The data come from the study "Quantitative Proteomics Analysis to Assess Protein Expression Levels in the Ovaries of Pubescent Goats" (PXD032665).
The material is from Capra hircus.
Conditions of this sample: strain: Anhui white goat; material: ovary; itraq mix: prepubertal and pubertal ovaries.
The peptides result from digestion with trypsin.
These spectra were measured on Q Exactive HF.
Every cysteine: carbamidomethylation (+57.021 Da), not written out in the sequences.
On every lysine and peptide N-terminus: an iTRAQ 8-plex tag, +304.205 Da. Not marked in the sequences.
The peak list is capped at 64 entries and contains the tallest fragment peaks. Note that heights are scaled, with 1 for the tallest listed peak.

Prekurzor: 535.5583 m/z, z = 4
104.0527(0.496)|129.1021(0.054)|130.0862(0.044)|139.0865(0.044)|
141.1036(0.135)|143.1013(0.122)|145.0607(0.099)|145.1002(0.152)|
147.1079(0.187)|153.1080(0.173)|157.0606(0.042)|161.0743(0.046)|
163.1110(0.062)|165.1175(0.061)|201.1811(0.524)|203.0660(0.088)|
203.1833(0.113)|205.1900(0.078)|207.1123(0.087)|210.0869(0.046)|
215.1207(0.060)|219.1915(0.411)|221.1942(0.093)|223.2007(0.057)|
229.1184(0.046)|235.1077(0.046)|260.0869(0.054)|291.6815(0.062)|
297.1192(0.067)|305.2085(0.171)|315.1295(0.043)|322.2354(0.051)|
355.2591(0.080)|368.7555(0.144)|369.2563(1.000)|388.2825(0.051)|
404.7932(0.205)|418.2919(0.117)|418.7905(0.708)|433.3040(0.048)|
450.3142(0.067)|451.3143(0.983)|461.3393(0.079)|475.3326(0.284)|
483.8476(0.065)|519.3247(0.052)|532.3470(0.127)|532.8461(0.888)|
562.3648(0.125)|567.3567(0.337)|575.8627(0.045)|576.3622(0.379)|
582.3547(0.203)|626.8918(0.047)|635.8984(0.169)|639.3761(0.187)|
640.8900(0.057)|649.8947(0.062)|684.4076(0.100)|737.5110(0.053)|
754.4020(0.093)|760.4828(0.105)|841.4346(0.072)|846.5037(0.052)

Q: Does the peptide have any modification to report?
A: Yep: deamidation on N8.

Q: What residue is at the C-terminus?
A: The residue is lysine (K).

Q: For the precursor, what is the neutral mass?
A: Multiplying (m/z − 1.00728) by 4 gives a neutral mass of 2138.204 Da.

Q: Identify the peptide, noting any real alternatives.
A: KVLDSFSN(deam)GMK
Estimated probability: 99%

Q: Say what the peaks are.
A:
369.2563,b1^2+
451.3143,y1
532.8461,b4^2+
418.7905,b2^2+
104.0527,immonium M
576.3622,b5^2+
567.3567,b5-H2O^2+
475.3326,b3^2+
582.3547,y2
639.3761,y3
305.2085,intact tag
684.4076,b7-H2O^2+
754.4020,y4
203.0660,int. DS
207.1123,int. SF-CO
841.4346,y5
291.6815,y2^2+
649.8947,b6^2+
640.8900,b6-H2O^2+
260.0869,int. SN(deam)G
737.5110,b1
433.3040,y1-H2O
229.1184,int. LD
235.1077,int. SF

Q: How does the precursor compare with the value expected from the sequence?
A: The error is -6.2 ppm relative to the theoretical m/z of 535.5616.

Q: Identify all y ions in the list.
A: y1, y2, y3, y4 and y5.

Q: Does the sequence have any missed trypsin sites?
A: No cut occurred after K1, so the count is 1.

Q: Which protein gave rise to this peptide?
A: Hemoglobin subunit beta-A (P02077), residues 65 to 75; number of other genes with the same peptide: 6.